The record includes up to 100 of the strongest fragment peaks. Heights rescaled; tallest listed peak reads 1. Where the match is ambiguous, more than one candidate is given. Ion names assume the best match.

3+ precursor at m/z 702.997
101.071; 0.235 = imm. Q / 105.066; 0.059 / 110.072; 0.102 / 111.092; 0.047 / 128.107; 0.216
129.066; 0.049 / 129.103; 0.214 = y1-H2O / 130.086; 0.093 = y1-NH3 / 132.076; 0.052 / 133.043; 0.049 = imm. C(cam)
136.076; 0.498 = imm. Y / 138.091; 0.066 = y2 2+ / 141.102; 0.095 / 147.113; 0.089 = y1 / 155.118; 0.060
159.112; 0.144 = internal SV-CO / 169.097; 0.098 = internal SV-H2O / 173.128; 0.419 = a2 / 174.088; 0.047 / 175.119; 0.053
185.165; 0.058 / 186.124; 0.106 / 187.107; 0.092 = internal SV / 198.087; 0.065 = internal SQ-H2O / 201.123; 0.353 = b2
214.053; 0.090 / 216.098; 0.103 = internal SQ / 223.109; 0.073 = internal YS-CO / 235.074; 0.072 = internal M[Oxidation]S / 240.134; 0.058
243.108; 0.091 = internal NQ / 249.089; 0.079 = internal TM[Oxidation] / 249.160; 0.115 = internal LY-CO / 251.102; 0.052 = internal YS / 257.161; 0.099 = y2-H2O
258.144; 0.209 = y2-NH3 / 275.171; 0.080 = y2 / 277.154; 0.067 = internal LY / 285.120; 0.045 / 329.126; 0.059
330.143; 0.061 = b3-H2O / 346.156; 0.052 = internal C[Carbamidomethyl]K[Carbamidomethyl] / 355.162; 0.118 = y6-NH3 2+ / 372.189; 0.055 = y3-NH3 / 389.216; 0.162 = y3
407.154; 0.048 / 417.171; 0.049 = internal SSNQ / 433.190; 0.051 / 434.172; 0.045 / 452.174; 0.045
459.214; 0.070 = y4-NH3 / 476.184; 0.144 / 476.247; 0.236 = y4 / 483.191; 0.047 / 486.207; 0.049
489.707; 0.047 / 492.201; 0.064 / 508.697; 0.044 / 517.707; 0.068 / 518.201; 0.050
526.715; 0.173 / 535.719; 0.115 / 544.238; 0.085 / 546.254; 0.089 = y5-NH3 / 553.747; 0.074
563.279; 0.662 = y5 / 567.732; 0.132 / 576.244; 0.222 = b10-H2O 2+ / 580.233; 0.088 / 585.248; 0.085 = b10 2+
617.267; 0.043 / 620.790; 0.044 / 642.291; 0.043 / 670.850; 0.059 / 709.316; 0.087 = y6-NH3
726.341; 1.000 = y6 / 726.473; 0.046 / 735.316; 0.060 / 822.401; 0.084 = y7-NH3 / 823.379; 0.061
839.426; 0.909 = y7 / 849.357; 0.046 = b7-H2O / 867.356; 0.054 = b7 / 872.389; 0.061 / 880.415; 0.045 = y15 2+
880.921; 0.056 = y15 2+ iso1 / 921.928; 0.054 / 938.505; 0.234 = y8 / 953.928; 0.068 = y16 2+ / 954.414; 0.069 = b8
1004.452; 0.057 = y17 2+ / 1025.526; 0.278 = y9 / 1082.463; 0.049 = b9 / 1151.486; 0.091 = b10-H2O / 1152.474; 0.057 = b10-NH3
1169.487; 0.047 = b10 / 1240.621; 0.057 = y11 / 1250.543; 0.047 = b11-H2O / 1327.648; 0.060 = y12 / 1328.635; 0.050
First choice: VTM[Oxidation]SC[Carbamidomethyl]K[Carbamidomethyl]SSQSVLYSSNQK
Assignment confidence: favoured, 75%

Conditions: The proteins had been digested by trypsin. Mass spectrometer Q Exactive HF, fragmentation HCD.